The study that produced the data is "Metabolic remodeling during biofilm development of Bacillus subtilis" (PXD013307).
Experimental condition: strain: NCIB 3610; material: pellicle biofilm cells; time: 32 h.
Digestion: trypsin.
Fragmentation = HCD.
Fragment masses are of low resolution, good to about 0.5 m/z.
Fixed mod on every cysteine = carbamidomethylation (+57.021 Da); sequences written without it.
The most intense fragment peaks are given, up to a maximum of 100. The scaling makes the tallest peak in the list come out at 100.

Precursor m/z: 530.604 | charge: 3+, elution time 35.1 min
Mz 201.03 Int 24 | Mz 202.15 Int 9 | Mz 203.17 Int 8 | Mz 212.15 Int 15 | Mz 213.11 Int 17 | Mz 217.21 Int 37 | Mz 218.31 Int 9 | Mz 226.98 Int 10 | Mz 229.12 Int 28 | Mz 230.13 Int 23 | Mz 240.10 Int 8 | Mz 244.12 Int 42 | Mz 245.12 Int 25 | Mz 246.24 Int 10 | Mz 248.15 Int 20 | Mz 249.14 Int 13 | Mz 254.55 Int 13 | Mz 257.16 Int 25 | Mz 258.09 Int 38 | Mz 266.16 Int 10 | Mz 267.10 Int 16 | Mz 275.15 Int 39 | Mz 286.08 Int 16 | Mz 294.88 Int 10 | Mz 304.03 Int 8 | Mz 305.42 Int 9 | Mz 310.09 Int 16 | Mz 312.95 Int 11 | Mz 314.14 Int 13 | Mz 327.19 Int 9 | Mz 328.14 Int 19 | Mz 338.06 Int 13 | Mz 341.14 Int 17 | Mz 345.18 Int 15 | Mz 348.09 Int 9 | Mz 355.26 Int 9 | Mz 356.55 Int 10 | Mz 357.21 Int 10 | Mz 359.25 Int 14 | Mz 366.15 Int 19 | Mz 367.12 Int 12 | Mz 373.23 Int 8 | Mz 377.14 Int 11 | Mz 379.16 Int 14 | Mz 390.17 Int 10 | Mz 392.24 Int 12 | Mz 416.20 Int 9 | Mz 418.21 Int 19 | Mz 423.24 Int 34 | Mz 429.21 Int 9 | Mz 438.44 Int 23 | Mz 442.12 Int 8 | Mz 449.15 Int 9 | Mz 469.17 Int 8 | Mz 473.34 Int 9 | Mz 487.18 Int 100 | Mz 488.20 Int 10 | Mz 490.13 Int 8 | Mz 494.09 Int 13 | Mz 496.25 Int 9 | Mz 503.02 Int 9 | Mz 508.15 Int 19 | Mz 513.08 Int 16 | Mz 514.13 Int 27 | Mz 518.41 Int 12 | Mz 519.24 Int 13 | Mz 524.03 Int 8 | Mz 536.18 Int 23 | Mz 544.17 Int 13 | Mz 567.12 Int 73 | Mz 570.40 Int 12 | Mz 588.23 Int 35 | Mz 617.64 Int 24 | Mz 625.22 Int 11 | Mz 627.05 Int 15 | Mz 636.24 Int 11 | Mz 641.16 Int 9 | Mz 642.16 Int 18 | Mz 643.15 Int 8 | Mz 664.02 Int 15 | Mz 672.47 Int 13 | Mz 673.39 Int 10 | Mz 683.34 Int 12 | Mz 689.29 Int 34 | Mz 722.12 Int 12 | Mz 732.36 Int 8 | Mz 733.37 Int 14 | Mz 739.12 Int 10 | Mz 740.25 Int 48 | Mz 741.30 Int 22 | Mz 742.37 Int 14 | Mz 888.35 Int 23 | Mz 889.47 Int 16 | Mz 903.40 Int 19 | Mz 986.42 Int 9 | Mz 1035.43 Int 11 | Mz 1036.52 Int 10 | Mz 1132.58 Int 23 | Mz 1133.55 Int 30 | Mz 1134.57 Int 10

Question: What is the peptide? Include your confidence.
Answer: LDQTPFFVQHETK, 99%

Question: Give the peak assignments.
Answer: [(248.15, "y(2)"), (377.14, "y(3)"), (514.13, "y(4)"), (258.09, "y(4) 2+"), (888.35, "y(7)"), (1035.43, "y(8)"), (518.41, "y(8) 2+"), (1132.58, "y(9)"), (567.12, "y(9) 2+"), (229.12, "b(2)"), (357.21, "b(3)"), (496.25, "y(4)-H2O"), (625.22, "y(5)-NH3"), (889.47, "y(7) M+1")]

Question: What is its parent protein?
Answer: Polyketide synthase PksM (pksM, P40872), residues 781 to 793.

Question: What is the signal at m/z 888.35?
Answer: m/z 888.35 is assigned as y(7), that is, the last 7 residues (FVQHETK), charge 1+.